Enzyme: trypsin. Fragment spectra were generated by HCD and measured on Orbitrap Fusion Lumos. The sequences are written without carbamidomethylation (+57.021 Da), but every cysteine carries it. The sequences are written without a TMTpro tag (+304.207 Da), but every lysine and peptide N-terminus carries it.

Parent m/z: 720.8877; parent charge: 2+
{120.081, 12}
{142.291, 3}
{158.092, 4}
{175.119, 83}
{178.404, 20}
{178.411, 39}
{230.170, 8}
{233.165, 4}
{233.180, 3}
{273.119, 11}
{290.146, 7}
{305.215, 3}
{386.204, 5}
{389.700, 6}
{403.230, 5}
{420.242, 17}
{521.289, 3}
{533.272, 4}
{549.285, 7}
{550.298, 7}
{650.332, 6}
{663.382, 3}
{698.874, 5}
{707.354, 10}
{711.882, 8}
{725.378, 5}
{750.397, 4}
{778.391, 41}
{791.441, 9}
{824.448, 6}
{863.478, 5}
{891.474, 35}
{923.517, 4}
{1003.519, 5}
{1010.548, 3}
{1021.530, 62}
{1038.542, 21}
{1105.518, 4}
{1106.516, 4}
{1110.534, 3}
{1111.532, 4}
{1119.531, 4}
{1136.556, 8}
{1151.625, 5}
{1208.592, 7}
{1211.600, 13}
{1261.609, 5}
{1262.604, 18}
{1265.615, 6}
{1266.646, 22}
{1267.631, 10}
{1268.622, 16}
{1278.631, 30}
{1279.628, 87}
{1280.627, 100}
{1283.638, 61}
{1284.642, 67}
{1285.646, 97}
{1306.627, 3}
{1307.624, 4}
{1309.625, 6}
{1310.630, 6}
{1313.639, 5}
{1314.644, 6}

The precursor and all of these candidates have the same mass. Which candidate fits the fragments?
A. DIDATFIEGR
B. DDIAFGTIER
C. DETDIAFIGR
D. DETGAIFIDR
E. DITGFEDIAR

Pick D, DETGAIFIDR.

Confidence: very strong, 99%
Fragment ions: {"imm F": 120.081, "y1-17": 158.092, "y1": 175.119, "y2-17": 273.119, "y2": 290.146, "whole tag": 305.215, "y3-17": 386.204, "y3": 403.230, "b1": 420.242, "a2": 521.289, "y4-17": 533.272, "b2": 549.285, "y4": 550.298, "b3": 650.332, "y5": 663.382, "b4": 707.354, "p-18^2": 711.882, "a5": 750.397, "b5": 778.391, "y7": 791.441, "a6": 863.478, "b6": 891.474, "y9-18": 1003.519, "a7": 1010.548, "y9": 1021.530, "b7": 1038.542, "b8": 1151.625, "b9": 1266.646}